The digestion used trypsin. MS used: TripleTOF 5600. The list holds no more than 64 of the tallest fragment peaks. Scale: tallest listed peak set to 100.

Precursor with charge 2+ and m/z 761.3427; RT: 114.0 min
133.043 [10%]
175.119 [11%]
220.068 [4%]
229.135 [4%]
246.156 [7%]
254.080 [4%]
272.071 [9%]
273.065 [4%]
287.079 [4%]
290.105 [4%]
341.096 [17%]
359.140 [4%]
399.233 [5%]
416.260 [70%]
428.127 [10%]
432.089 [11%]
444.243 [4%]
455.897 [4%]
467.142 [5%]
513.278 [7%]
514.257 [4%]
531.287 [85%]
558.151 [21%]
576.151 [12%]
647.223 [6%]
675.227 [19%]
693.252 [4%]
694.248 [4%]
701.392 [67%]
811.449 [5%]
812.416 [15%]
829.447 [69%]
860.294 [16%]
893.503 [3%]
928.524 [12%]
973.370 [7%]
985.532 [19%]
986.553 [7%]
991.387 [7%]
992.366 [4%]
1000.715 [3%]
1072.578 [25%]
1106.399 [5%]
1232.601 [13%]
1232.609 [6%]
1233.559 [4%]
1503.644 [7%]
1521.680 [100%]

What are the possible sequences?
EC[Carbamidomethyl]C[Carbamidomethyl]SGVQGLN[Deamidated]GLAR
Confidence: confident, 99%

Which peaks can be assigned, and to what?
133.04 [imm. C(cam)] | 175.12 [y1] | 246.16 [y2] | 272.07 [b2-H2O] | 399.23 [y4-NH3] | 416.26 [y4] | 514.26 [y5-NH3] | 531.29 [y5] | 576.15 [b5-H2O] | 675.23 [b6-H2O] | 701.39 [y7] | 812.42 [y8-NH3] | 829.45 [y8] | 860.29 [b8-H2O] | 928.52 [y9] | 973.37 [b9-H2O] | 985.53 [y10] | 991.39 [b9] | 1072.58 [y11] | 1232.61 [y12] | 1521.68 [precursor]

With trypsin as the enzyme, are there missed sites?
No.

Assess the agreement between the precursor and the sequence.
The theoretical value, m/z 761.3429, yields a relative error of -0.2 ppm.

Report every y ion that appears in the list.
y1, y2, y4, y5, y7, y8, y9, y10, y11 and y12.